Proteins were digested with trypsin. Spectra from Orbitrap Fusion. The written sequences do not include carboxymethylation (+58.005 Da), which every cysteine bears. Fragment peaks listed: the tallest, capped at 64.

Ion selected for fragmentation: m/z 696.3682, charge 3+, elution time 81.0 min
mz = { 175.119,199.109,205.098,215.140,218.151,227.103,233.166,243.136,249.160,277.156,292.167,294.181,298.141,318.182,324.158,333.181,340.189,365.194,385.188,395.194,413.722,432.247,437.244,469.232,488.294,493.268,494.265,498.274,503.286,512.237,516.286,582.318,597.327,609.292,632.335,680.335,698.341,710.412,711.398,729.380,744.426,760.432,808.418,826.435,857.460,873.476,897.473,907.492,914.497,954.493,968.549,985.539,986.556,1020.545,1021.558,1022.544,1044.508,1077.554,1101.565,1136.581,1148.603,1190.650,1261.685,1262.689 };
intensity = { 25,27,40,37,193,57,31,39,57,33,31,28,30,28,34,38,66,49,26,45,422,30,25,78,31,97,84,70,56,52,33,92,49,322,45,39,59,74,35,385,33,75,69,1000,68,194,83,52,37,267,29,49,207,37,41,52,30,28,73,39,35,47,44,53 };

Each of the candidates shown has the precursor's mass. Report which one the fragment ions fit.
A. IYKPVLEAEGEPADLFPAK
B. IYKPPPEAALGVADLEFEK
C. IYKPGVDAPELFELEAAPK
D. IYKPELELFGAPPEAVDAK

Candidate D.

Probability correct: 90%
Ions assigned: 218.15: y2 | 333.18: y3 | 432.25: y4 | 503.29: y5 | 632.34: y6 | 729.38: y7 | 365.19: y7(2+) | 826.44: y8 | 413.72: y8(2+) | 897.47: y9 | 954.49: y10 | 1101.57: y11 | 277.16: b2 | 744.43: b6 | 873.48: b7 | 437.24: b7(2+) | 986.56: b8 | 1190.65: b10 | 1261.69: b11 | 808.42: y8-H2O | 469.23: y10-NH3(2+) | 968.55: b8-H2O | 249.16: a2 | 199.11: internal PE-CO | 205.10: internal FG | 215.14: internal EL-CO | 227.10: internal PE | 243.14: internal EL | 292.17: internal YK | 298.14: internal PEA | 318.18: internal LFG | 324.16: internal PPE | 340.19: internal PEL | 395.19: internal APPE | 494.27: internal PPEAV | 512.24: internal PEAVD | 582.32: internal PELEL | 609.29: internal PPEAVD | 1262.69: b11 isotope